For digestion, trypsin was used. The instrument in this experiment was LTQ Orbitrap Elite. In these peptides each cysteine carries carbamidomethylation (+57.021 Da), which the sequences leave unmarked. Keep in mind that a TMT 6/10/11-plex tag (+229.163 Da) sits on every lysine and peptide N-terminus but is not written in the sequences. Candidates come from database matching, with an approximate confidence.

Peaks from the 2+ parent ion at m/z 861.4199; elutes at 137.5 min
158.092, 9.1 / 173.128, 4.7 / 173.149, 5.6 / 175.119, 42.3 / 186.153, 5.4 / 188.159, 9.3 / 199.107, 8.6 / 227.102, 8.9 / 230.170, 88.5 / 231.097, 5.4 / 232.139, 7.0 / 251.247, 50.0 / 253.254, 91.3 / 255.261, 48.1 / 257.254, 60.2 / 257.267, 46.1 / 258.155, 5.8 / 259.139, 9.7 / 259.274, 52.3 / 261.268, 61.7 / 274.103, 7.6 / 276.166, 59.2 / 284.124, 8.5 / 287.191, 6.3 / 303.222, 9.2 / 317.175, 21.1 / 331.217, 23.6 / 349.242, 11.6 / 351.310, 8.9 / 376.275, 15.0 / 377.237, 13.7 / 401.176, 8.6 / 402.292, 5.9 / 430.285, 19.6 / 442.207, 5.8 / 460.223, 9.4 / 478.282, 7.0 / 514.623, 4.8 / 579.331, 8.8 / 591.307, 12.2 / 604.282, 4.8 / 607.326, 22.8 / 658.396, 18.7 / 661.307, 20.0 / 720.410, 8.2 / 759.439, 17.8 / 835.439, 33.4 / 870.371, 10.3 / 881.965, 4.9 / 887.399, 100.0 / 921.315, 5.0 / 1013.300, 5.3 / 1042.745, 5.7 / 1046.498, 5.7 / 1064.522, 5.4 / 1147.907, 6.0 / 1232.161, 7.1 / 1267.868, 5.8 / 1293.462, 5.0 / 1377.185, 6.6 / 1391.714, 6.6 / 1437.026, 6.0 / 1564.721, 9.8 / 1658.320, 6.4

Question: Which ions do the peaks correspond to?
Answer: y7 887.399, tag ion 230.170, y1 175.119, b5 835.439, b3 607.326, y5 661.307, b1 377.237, a1 349.242, y7-NH3 870.371, y1-NH3 158.092, a3 579.331, y3-NH3 401.176, PEG internal 284.124, b4 720.410, b2 478.282, y4 604.282

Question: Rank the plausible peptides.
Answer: {"FTELDPEGWNER": 0.99}

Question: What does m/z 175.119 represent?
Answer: mz=175.119; ion=y1; description=the last residue (R), charge 1+

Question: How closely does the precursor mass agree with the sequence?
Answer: Compared with the calculated m/z (861.4203), the error amounts to -0.4 ppm.